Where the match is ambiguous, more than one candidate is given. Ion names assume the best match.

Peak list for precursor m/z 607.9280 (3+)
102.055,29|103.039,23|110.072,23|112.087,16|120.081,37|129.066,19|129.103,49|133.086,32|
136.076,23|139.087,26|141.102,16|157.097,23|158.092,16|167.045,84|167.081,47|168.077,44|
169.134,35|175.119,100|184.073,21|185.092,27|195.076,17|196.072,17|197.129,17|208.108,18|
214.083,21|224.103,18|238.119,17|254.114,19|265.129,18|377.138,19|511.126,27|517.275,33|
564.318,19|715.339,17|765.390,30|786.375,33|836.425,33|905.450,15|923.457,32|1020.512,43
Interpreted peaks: none
Proposed peptide: unassigned
Observed mass: 1820.762 Da

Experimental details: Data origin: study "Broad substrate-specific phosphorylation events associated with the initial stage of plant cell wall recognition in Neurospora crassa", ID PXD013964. Source species: Neurospora crassa. The mass spectrometer was Q Exactive.